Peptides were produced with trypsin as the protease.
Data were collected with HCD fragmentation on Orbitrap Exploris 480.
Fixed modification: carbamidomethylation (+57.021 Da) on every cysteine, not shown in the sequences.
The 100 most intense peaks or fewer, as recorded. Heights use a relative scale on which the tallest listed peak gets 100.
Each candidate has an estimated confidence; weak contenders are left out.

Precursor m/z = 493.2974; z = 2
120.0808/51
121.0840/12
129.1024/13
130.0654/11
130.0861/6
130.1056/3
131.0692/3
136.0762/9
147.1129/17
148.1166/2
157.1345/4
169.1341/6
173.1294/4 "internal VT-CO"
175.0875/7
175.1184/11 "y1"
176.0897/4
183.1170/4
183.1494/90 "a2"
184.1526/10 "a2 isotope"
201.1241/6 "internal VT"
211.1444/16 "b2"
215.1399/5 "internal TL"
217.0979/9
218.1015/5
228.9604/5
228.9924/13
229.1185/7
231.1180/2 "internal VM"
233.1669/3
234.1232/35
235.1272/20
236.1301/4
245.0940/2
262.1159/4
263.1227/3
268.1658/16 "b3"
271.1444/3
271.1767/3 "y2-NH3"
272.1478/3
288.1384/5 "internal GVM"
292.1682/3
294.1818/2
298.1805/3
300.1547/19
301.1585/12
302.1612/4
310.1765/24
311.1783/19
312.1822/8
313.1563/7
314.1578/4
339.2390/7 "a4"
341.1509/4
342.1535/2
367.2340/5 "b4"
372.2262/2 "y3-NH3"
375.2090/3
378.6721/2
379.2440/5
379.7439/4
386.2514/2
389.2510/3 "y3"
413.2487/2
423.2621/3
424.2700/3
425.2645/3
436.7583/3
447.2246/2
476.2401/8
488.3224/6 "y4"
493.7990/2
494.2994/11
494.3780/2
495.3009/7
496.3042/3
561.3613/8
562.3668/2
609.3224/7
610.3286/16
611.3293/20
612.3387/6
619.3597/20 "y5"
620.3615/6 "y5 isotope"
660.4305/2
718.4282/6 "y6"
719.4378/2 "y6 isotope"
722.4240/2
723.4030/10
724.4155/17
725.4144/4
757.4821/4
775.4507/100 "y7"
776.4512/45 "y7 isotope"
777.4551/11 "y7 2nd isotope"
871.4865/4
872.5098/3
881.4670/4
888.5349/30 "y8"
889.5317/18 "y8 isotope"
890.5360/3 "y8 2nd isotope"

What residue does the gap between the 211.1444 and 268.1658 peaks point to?
The separation is 57.0214, consistent with glycine (G) at residue mass 57.0215.

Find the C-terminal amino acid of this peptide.
The residue is arginine (R).

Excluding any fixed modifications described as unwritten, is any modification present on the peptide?
No.

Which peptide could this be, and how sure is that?
PIGVMVTLR, 99%